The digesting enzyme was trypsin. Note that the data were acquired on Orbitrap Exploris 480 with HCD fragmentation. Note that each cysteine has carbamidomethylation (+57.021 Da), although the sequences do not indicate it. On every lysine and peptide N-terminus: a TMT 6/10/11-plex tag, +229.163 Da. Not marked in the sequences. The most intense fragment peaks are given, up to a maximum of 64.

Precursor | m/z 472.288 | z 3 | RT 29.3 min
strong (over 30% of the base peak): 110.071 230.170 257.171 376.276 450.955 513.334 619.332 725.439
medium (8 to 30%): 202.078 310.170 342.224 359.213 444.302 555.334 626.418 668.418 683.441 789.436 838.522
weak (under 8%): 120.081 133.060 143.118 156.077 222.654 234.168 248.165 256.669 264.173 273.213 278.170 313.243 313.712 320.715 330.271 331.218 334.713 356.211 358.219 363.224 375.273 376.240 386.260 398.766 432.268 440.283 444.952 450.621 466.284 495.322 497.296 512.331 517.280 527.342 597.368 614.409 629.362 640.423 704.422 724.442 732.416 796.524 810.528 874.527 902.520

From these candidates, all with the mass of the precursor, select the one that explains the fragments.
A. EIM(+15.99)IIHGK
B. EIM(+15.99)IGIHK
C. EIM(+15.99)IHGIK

B; EIM(+15.99)IGIHK.

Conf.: firm, 99%
Peaks accounted for: 110.071 H immonium | 230.170 intact tag | 257.171 y2^2 | 313.712 y3^2 | 331.218 a1 | 342.224 y4^2 | 359.213 b1 | 376.276 y1 | 398.766 y5^2 | 444.302 a2 | 450.955 prec-CH4SO^3 | 466.284 prec-H2O^3 | 495.322 y2-H2O | 513.334 y2 | 555.334 b3-CH4SO | 619.332 b3 | 626.418 y3 | 668.418 b4-CH4SO | 683.441 y4 | 704.422 a4 | 725.439 b5-CH4SO | 732.416 b4 | 789.436 b5 | 796.524 y5 | 838.522 b6-CH4SO | 874.527 a6 | 902.520 b6